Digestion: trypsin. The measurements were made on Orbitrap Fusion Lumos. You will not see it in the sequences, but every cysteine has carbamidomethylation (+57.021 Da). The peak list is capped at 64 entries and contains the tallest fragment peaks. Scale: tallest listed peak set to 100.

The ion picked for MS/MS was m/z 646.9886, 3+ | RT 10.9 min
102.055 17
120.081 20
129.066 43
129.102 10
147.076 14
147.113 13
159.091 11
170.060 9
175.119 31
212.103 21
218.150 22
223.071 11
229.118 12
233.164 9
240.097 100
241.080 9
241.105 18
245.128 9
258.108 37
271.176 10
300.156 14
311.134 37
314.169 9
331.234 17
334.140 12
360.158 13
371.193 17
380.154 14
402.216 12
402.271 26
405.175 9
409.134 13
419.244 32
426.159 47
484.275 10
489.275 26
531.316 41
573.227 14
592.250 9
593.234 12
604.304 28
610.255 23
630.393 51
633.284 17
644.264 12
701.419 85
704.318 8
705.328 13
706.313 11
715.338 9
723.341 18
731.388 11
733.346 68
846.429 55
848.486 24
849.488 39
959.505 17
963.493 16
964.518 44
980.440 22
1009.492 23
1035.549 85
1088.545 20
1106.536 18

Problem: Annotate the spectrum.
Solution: 175.12: y1 | 489.28: y4 | 604.30: y5 | 733.35: y6 | 846.43: y7 | 959.51: y8 | 1088.55: y9 | 610.26: b5 | 723.34: b6 | 980.44: b8 | 715.34: y6-H2O | 240.10: b4-NH3^2 | 592.25: b5-H2O | 593.23: b5-NH3 | 705.33: b6-H2O | 706.31: b6-NH3 | 371.19: internal-IQE | 484.28: internal-IQEL | 102.06: imm(E)

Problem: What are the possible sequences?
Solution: QHTENIQELLEDTNVR [0.99]